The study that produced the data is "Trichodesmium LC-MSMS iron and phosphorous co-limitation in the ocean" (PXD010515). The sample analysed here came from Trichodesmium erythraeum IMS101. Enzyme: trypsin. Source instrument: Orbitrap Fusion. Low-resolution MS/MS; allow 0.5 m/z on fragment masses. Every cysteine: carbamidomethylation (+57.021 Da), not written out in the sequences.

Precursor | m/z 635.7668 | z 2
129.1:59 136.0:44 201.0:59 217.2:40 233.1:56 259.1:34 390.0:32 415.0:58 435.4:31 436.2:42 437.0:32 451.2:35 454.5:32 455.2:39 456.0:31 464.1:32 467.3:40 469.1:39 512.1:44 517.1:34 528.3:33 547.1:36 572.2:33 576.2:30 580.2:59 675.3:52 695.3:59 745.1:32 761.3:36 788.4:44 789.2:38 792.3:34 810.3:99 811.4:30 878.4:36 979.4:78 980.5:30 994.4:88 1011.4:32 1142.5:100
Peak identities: y3 +FER = 451.2, y4 +E = 580.2, y5 +D = 695.3, y6 +D = 810.3, y8 +AI = 994.4, b5 = 576.2, y6+i = 811.4
Candidate sequences:
1. EM(+15.99)AIDDEFER: 99%
Modifications: oxidation on M2
Formula: C52H79N13O22S
Precursor error: +0.6 ppm
Share of listed intensity explained: 22%
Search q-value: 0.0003
Organism: Trichodesmium erythraeum
Measured neutral mass: 1269.519 Da
Stretches of unproven order: E1-M2, A3-I4, F8-R10